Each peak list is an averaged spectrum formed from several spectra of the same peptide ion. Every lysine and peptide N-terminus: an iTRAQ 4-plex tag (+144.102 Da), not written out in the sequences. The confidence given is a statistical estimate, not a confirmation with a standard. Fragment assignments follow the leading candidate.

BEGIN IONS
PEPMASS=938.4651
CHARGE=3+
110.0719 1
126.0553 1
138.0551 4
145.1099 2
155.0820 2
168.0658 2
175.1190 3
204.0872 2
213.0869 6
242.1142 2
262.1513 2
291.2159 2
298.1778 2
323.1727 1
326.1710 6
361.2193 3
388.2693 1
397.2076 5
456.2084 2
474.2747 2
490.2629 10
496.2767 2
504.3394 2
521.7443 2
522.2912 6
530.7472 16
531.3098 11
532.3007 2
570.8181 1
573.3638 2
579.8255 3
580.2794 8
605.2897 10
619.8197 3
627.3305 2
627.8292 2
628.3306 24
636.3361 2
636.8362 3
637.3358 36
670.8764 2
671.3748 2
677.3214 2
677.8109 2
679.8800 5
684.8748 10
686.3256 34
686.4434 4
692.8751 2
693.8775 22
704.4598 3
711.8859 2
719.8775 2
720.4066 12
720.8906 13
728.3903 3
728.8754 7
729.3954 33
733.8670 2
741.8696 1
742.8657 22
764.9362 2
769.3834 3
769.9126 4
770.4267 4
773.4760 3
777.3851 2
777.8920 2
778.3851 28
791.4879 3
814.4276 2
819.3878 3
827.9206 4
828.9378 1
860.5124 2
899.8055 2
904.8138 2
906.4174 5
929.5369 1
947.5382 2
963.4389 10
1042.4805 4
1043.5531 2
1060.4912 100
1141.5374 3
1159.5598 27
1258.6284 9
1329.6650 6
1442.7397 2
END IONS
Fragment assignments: 175.1190 (y1 +R) | 262.1513 (y2 +S) | 361.2193 (y3 +V) | 490.2629 (y4 +E) | 605.2897 (y5 +D) | 819.3878 (y7 +VD) | 906.4174 (y8 +S) | 963.4389 (y9 +G) | 1060.4912 (y10 +P) | 530.7472 (y10(2+)) | 1258.6284 (y12 +VV) | 1329.6650 (y13 +A) | 1442.7397 (y14 +L) | 504.3394 (b2 +SK) | 704.4598 (b4 +SI) | 791.4879 (b5 +S) | 1159.5598 (b8 +S(ph)SN) | 580.2794 (b8(2+)) | 686.3256 (b10(2+) +PD) | 742.8657 (b11(2+) +L) | 778.3851 (b12(2+) +A) | 827.9206 (b13(2+) +V) | 1042.4805 (y10-H2O) | 521.7443 (y10-H2O(2+)) | 573.3638 (b3-H2O) | 686.4434 (b4-H2O) | 773.4760 (b5-H2O) | 860.5124 (b6-H3PO4) | 947.5382 (b7-H3PO4) | 474.2747 (b7-H3PO4(2+)) | 579.8255 (b9-H3PO4(2+)) | 637.3358 (b10-H3PO4(2+)) | 677.3214 (b10-H2O(2+)) | 677.8109 (b10-NH3(2+)) | 693.8775 (b11-H3PO4(2+)) | 733.8670 (b11-H2O(2+)) | 729.3954 (b12-H3PO4(2+)) | 769.3834 (b12-H2O(2+)) | 155.0820 (int(PG)) | 213.0869 (int(PD)) | 242.1142 (int(PGS)) | 326.1710 (int(PDL)) | 397.2076 (int(PDLA)) | 456.2084 (int(PGSVD)) | 496.2767 (int(PDLAV)) | 145.1099 (cleaved tag)
Peptide: SKSISS(ph)SNPDLAVVPGSVDDEVSR
Match confidence: tentative
Other contenders: SKSISSS(ph)NPDLAVVPGSVDDEVSR (tentative); SKSIS(ph)SSNPDLAVVPGSVDDEVSR (doubtful)
Species: Mus musculus

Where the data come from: This sample is of Mus musculus origin. The experiment used HCD for fragmentation.